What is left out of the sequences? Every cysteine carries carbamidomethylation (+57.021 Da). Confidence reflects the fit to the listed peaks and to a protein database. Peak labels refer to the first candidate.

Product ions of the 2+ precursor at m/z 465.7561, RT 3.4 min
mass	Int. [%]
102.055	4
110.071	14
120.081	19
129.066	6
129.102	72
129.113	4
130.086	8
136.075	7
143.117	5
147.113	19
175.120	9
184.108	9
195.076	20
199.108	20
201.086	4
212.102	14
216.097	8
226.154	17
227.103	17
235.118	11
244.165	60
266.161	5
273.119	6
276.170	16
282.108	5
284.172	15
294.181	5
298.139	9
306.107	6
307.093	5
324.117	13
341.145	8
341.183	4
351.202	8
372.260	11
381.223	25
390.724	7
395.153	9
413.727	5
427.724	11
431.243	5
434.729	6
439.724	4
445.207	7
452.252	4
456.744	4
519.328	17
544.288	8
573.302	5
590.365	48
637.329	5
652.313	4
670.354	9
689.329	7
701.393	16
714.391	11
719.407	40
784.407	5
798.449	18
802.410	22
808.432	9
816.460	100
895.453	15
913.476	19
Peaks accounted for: y1+ +K (147.113), y2+ +P (244.165), y3+ +K (372.260), y4+ +F (519.328), y5+ +A (590.365), y6+ +E (719.407), y7+ +P (816.460), b2+ +NP (212.102), b3+ +E (341.145), y1-H2O+ (129.102), y1-NH3+ (130.086), y2-H2O+ (226.154), y6-H2O+ (701.393), y6-H2O++ (351.202), y7-H2O+ (798.449), b2-NH3+ (195.076), b3-NH3+ (324.117), b4-NH3+ (395.153), a2+ (184.108), PE-CO internal (199.108), EA internal (201.086), PE internal (227.103), FK internal (276.170), PEA internal (298.139), PEAF internal (445.207), PEAFK internal (573.302), PEAFKP internal (670.354), imm. E (102.055), imm. F (120.081)
Top candidate: NPEAFKPK
Posterior probability: 99%
Competing matches: none
Mods: none
Formula: C43H67N11O12
Calculated mass: 929.4971 Da
Precursor mass error: +0.6 ppm
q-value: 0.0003

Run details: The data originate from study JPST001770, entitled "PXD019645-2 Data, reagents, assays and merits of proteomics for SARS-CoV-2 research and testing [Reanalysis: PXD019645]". Digestion: trypsin. Mass spectrometer: Orbitrap Fusion Lumos.